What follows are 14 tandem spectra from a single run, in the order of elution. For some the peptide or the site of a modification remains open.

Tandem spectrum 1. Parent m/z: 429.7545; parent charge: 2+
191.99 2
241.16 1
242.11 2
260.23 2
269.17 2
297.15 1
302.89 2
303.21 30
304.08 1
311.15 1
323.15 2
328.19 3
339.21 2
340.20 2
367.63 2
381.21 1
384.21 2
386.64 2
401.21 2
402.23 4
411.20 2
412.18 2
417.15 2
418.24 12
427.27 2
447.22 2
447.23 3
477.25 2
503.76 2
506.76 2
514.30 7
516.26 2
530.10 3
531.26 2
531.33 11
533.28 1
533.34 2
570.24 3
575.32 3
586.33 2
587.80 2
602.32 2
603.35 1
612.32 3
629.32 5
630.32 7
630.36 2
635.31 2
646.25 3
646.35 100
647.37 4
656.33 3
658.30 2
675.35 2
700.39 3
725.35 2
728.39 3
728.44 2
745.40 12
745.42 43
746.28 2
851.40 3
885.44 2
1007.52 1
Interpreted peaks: 303.21 -> y2, 418.24 -> y3, 531.33 -> y4, 646.35 -> y5, 745.42 -> y6, 328.19 -> b3, 401.21 -> y3-NH3, 514.30 -> y4-NH3, 629.32 -> y5-NH3, 728.39 -> y6-NH3
Candidates, best first:
  LVDLDKR, 99%
Elemental formula: C37H67N11O12
Matched intensity: 62%
Cleavages seen: 5 of 6

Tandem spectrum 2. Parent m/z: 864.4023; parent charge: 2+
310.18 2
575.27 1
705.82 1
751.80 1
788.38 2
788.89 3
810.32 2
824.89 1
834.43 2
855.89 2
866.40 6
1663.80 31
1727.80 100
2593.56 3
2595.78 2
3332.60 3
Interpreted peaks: 575.27 -> b10^2+, 855.89 -> precursor-NH3^2+, 1727.80 -> precursor
Candidates, best first:
  IRGAYNQAQM[Oxidation]MESGR, 50%
  IRGAYNQAQMM[Oxidation]ESGR, 10%
Positional isomers that this scan does not fully resolve.

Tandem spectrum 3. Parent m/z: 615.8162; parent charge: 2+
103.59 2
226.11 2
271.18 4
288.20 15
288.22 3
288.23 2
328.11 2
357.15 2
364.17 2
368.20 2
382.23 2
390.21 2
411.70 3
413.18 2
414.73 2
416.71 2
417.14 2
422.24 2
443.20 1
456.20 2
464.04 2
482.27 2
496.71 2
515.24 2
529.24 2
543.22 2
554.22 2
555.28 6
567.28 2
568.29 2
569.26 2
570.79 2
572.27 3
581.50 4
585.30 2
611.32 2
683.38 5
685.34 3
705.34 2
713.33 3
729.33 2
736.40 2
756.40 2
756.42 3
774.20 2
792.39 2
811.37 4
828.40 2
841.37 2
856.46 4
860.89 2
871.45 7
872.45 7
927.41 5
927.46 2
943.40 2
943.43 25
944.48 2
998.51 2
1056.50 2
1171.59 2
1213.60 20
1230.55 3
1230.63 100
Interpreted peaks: 288.20 -> y2, 856.46 -> y7, 729.33 -> b6, 828.40 -> b7, 943.43 -> b8, 1056.50 -> b9, 271.18 -> y2-NH3, 811.37 -> b7-NH3, 1230.63 -> precursor
Candidates, best first:
  RMSPQEVDLR, 99%
Elemental formula: C50H87N17O17S
Matched intensity: 51%
Cleavages seen: 5 of 9

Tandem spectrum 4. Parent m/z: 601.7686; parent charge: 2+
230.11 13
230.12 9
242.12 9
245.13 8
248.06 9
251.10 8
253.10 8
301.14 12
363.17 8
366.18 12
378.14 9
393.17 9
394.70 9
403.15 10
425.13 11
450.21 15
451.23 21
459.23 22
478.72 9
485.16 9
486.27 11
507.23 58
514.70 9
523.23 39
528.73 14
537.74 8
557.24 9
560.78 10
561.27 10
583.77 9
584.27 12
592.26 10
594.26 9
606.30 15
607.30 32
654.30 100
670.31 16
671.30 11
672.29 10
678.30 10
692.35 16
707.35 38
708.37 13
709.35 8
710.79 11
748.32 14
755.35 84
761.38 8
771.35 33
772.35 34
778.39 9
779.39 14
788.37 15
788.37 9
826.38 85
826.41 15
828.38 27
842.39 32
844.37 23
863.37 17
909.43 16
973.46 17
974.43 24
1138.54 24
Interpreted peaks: 450.21 -> y4, 507.23 -> y5, 654.30 -> y6, 755.35 -> y7, 826.38 -> y8, 537.74 -> y10^2+, 230.11 -> b3, 245.13 -> y2-NH3, 909.43 -> y9-CH4SO, 528.73 -> y10-H2O^2+, 678.30 -> b7-H2O, 363.17 -> internal TFGG
Candidates, best first:
  GATM[Oxidation]ATFGGMSR, 99%
Elemental formula: C48H79N15O17S2
Matched intensity: 35%
Cleavages seen: 7 of 11

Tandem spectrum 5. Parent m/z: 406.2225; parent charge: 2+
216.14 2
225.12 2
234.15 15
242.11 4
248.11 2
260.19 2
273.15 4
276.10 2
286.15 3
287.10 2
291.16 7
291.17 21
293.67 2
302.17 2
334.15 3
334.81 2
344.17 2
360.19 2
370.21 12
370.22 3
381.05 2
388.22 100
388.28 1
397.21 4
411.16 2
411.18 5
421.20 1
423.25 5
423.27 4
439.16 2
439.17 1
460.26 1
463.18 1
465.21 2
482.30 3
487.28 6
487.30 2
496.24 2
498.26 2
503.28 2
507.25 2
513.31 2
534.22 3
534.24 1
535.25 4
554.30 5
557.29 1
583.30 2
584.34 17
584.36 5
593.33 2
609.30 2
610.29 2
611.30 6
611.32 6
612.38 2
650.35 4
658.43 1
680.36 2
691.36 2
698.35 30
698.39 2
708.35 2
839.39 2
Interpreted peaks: 260.19 -> y2, 423.25 -> y3, 554.30 -> y4, 611.32 -> y5, 698.35 -> y6, 534.24 -> b5-H2O
Candidates, best first:
  ISGMYLK, 90%
Elemental formula: C37H62N8O10S
Matched intensity: 14%
Cleavages seen: 5 of 6

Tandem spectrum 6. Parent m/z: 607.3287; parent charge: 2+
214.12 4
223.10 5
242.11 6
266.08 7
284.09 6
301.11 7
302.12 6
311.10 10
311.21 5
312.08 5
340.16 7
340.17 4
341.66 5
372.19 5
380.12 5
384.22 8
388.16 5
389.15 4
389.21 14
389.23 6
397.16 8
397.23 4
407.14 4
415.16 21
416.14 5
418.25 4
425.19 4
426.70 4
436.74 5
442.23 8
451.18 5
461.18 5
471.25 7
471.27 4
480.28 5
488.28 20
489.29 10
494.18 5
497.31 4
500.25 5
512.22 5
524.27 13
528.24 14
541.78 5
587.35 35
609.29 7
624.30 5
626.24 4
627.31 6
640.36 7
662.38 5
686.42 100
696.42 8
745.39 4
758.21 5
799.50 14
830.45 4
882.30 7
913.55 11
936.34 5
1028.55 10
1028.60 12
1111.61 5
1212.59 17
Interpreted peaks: 389.21 -> y4, 488.28 -> y5, 587.35 -> y6, 686.42 -> y7, 799.50 -> y8, 913.55 -> y9, 1028.55 -> y10, 301.11 -> b3, 415.16 -> b4, 528.24 -> b5, 627.31 -> b6, 372.19 -> y4-NH3, 471.25 -> y5-NH3, 284.09 -> b3-NH3, 609.29 -> b6-H2O, 214.12 -> internal VN, 384.22 -> internal VVNA, 442.23 -> internal DNIV
Candidates, best first:
  NADNIVVVNAGK, 99%
Elemental formula: C51H88N16O18
Matched intensity: 52%
Cleavages seen: 7 of 11

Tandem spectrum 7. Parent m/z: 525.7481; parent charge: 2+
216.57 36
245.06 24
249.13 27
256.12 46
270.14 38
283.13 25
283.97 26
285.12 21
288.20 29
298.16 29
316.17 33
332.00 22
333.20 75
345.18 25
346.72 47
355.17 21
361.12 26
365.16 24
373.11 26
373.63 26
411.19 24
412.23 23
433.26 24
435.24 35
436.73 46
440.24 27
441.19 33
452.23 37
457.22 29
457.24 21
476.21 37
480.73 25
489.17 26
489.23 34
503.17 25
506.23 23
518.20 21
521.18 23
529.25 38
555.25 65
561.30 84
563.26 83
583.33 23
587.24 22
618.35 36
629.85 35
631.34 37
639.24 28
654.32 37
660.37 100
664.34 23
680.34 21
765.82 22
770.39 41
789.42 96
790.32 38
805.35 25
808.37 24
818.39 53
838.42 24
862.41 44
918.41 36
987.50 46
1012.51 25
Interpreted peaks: 333.20 -> y2, 561.30 -> y4, 660.37 -> y5, 789.42 -> y6, 316.17 -> y2-NH3, 373.11 -> b4-H2O
Candidates, best first:
  GGM[Oxidation]EVEVWK, 99%
Elemental formula: C46H71N11O15S
Matched intensity: 18%
Cleavages seen: 4 of 8

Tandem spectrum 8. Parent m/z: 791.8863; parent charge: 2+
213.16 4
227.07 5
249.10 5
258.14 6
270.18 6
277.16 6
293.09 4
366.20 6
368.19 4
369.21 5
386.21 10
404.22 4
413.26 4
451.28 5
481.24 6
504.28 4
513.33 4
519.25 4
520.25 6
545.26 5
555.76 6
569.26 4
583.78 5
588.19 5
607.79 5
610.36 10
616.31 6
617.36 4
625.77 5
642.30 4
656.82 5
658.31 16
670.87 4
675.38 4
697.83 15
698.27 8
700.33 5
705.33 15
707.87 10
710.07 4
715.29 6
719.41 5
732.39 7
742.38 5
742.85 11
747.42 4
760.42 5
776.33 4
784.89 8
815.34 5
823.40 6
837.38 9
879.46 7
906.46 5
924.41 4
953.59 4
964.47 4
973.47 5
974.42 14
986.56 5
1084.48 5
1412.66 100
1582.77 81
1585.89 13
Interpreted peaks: 404.22 -> y3, 519.25 -> y4, 705.33 -> y5, 607.79 -> y9^2+, 658.31 -> y10^2+, 1412.66 -> y11, 369.21 -> b4, 610.36 -> b6, 747.42 -> b7, 258.14 -> y2-H2O, 386.21 -> y3-H2O, 697.83 -> y11-H2O^2+, 1582.77 -> precursor
Candidates, best first:
  VAPTIQHMWDQEK, 99%
Elemental formula: C70H107N19O21S
Matched intensity: 48%
Cleavages seen: 8 of 12

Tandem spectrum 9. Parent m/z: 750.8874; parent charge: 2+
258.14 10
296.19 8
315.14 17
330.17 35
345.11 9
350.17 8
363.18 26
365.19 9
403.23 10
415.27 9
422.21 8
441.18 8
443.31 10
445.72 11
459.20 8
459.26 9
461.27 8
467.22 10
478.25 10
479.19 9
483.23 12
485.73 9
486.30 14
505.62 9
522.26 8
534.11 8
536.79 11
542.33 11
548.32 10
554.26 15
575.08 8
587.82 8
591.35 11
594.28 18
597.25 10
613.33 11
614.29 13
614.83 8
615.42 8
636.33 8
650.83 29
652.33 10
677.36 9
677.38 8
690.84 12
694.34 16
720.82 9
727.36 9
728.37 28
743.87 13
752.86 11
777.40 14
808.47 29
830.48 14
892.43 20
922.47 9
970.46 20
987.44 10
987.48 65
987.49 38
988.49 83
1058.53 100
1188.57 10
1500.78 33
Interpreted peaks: 363.18 -> y3, 614.29 -> y5, 727.36 -> y6, 445.72 -> y7^2+, 987.48 -> y8, 1058.53 -> y9, 594.28 -> y10^2+, 650.83 -> y11^2+, 694.34 -> y12^2+, 597.25 -> y5-NH3, 970.46 -> y8-NH3, 485.73 -> y8-NH3^2+, 296.19 -> b3-H2O, 330.17 -> internal SLE
Candidates, best first:
  LSLEAPYINHGMR, 99%
Elemental formula: C66H105N19O19S
Matched intensity: 35%
Cleavages seen: 9 of 12

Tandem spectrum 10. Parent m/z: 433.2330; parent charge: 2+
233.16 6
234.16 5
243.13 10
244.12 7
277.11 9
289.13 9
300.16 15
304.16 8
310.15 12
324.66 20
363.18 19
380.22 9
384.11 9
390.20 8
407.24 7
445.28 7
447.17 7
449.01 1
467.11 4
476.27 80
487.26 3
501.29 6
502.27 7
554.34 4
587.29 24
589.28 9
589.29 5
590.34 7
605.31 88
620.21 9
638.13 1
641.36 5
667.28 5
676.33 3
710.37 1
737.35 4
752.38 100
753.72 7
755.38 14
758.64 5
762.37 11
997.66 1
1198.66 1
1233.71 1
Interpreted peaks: 363.18 -> y3, 476.27 -> y4, 605.31 -> y5, 752.38 -> y6, 390.20 -> b3, 289.13 -> y2-NH3, 587.29 -> y5-H2O, 233.16 -> a2
Candidates, best first:
  IFELGMR, 99%
Elemental formula: C39H64N10O10S
Matched intensity: 58%
Cleavages seen: 4 of 6

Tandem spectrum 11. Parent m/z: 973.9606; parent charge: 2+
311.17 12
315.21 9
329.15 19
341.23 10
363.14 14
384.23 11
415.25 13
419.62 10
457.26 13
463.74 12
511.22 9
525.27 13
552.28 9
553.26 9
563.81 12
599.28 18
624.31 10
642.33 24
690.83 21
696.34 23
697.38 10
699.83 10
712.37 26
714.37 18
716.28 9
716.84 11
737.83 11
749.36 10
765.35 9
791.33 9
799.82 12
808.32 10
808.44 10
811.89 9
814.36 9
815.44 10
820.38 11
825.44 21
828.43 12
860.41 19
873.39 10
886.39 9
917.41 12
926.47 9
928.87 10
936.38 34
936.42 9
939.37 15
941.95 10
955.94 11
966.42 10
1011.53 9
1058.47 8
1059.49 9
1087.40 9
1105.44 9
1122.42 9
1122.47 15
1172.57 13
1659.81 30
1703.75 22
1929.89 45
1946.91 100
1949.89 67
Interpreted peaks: 808.32 -> y6, 936.38 -> y7, 1122.47 -> y8, 917.41 -> y15^2+, 712.37 -> b7, 825.44 -> b8, 1011.53 -> b9, 1105.44 -> y8-NH3, 737.83 -> y12-NH3^2+, 552.28 -> b5-H2O, 553.26 -> b5-NH3, 624.31 -> b6-NH3, 1946.91 -> precursor
Candidates, best first:
  IQVDNAALWQENM[Oxidation]ENR, 90%
Elemental formula: C81H127N25O29S
Matched intensity: 28%
Cleavages seen: 5 of 15

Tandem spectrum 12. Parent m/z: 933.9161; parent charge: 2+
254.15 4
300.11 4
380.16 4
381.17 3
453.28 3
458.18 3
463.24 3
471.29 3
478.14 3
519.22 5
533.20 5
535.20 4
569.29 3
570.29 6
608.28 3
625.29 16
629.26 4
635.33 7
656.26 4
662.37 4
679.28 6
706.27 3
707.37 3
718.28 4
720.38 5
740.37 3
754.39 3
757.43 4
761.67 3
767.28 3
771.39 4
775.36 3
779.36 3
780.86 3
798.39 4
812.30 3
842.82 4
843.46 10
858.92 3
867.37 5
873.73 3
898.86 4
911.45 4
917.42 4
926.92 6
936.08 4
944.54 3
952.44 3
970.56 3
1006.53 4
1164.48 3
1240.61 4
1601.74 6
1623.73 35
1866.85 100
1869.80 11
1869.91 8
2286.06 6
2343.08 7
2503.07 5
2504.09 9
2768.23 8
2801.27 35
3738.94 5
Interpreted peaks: 679.28 -> y5, 867.37 -> y7, 1623.73 -> y15, 625.29 -> b7, 533.20 -> y4-NH3, 380.16 -> b4-H2O
Candidates, best first:
  ENPGAGVVEFSTEEDMR, 90%
Elemental formula: C77H119N21O31S
Matched intensity: 15%
Cleavages seen: 4 of 16

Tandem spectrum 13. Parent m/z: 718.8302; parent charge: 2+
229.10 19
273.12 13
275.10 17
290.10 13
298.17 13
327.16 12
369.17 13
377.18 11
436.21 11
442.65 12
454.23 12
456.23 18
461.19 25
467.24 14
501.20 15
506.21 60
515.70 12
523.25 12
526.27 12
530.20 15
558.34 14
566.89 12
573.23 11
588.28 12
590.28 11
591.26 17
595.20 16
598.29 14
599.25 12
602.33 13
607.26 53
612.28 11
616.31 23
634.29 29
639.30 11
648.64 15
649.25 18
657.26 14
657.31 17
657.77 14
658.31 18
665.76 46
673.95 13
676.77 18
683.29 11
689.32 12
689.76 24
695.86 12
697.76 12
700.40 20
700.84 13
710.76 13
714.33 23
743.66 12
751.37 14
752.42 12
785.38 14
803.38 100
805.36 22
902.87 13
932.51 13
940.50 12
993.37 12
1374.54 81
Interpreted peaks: 506.21 -> y4, 607.26 -> y5, 803.38 -> y7, 634.29 -> b6, 785.38 -> y7-H2O, 273.12 -> a3, 298.17 -> internal PVT, 461.19 -> internal TPMM, 526.27 -> internal PVTPM, 657.31 -> internal PVTPMM
Candidates, best first:
  GDQYGLPVTPMMQ, 90%
Elemental formula: C62H97N15O20S2
Matched intensity: 28%
Cleavages seen: 3 of 12

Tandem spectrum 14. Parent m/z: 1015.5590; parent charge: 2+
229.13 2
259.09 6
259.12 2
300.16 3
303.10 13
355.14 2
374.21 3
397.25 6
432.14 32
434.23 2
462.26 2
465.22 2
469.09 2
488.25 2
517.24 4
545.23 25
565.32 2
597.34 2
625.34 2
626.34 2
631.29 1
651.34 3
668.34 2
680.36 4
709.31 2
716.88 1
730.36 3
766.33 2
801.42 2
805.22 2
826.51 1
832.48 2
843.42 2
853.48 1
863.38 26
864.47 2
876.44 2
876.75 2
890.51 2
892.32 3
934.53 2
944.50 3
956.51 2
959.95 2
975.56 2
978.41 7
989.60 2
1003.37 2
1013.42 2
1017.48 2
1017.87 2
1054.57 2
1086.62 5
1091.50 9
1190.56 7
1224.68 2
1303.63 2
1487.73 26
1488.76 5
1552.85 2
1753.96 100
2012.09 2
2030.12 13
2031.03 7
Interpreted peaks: 890.51 -> y8, 1086.62 -> y10, 1753.96 -> y16, 374.21 -> b3, 631.29 -> b5, 730.36 -> b6, 944.50 -> b8, 229.13 -> y2-NH3, 2030.12 -> precursor, 355.14 -> internal PPC[Carbamidomethyl]
Candidates, best first:
  YLPPC[Carbamidomethyl]VTLPVPSLLSFAR, 90%
Elemental formula: C96H152N22O24S
Matched intensity: 34%
Cleavages seen: 6 of 17

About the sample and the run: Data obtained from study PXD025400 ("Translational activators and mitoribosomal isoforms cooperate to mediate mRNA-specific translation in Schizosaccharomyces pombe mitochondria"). organism=Schizosaccharomyces pombe 927. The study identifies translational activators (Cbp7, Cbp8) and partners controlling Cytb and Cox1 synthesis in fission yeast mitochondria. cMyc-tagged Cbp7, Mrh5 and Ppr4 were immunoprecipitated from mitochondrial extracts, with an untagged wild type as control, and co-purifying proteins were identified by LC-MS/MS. Anti-cMyc immunoprecipitation from mitochondria (Mg2+), short SDS-PAGE migration, Coomassie staining, in-gel trypsin digestion; nanoElute C18 Aurora column 100 min gradient, timsTOF Pro PASEF DDA, m/z 100-1700. Enzyme used for proteolysis: trypsin. Acquired on timsTOF Pro.